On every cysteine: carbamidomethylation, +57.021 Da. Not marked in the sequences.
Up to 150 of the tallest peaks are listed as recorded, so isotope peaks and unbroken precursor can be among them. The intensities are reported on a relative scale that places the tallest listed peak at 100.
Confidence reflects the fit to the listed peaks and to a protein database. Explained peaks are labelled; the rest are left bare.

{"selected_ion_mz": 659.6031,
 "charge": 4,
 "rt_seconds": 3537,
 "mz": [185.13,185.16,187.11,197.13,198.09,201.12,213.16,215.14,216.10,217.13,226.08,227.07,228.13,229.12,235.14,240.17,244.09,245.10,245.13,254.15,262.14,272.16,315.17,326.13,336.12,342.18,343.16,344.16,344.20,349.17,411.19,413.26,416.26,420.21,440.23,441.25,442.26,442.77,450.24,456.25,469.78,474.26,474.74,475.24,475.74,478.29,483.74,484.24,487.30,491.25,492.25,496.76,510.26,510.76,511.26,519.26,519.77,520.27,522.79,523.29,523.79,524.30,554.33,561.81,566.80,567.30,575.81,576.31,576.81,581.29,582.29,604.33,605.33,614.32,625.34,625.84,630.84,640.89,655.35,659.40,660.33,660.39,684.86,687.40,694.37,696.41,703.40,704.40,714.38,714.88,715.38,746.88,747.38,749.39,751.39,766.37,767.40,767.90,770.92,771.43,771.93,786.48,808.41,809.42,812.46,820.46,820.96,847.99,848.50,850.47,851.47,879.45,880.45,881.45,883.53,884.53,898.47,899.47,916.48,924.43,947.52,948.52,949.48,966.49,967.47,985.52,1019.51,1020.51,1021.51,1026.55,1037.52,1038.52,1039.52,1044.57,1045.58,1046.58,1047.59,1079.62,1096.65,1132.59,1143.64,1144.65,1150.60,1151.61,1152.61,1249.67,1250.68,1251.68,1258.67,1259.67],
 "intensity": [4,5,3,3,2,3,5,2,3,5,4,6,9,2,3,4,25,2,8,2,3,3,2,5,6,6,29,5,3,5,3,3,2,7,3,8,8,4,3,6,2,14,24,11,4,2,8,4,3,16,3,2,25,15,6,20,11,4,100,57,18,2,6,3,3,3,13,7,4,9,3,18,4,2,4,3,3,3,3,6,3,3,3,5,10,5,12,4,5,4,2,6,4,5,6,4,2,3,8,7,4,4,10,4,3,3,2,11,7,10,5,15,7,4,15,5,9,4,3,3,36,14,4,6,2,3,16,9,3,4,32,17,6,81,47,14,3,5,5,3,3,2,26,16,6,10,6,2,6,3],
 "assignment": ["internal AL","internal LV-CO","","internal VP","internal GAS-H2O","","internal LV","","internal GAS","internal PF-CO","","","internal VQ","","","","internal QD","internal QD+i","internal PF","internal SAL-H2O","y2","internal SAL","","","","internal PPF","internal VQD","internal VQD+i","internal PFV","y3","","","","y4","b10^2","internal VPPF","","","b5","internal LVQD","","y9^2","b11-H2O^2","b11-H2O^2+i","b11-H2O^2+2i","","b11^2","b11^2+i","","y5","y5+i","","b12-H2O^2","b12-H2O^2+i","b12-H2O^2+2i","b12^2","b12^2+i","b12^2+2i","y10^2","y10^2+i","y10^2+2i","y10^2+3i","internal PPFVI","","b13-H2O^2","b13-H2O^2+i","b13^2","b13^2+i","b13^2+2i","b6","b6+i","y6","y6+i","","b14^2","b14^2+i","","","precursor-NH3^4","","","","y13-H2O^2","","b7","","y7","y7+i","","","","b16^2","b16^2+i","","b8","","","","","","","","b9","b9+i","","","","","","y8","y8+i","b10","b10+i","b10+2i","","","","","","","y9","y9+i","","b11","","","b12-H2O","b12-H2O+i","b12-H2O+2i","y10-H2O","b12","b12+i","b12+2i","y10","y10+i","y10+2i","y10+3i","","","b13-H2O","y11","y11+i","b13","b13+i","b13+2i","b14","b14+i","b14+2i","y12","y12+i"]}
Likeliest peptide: IGAHAMLGGASALVQDVPPFVIAASDK
Probability correct: 0.99
Competing matches: none close
Modifications: none; Theoretical neutral mass: 2634.3840 Da; Matched intensity: 82%; Bond coverage: 21 of 26; Residues whose order the peaks leave open: I1-A5, D26-K27

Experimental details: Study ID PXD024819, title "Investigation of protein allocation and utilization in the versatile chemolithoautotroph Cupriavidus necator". Source species: Cupriavidus necator H16. Sample details: strain: H16 (DSM 428); genome: GCA_000009285.2; material: whole cells; setting: chemostat steady state; medium: minimal medium, ammonium limitation (fructose carbon source); dilution rate: 0.20 per hour. Protease: trypsin. Precursors were fragmented using HCD; instrument: Q Exactive HF.